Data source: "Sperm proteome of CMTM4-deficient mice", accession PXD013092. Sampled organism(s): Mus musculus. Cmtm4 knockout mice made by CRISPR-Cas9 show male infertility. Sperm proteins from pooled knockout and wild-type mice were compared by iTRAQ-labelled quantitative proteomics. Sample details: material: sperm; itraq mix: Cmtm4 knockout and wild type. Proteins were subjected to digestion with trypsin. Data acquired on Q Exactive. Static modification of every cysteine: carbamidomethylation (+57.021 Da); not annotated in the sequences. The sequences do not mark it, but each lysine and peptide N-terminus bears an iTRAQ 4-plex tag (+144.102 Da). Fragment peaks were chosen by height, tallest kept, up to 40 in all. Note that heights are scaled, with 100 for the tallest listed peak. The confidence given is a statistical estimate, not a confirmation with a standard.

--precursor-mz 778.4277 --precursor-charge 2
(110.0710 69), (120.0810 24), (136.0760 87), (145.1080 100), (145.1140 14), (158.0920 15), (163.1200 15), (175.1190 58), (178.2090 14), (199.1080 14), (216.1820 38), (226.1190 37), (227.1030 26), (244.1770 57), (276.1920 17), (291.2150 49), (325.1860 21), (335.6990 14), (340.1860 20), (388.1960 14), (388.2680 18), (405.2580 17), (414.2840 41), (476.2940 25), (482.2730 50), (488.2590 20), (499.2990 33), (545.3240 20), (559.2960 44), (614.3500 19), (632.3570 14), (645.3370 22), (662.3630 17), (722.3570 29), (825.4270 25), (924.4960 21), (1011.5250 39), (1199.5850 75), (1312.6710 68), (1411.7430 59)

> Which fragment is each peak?
136.0760: imm Y, 145.1080: cleaved tag, 158.0920: y1-NH3, 175.1190: y1, 216.1820: a1, 226.1190: int(PQ), 244.1770: b1, 325.1860: int(PQV), 414.2840: b3, 482.2730: y4-NH3, 499.2990: y4, 545.3240: b4, 614.3500: b5-H2O, 632.3570: b5, 645.3370: y5-NH3, 662.3630: y5, 825.4270: y6, 924.4960: y7, 1011.5250: y8, 1199.5850: y10, 1312.6710: y11

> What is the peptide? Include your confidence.
VIGMSVYYPQVR
Assignment confidence: confident
Not ruled out: none found

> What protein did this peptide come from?
FRY like transcription coactivator (Fryl, F8VQ05), residues 501 to 512.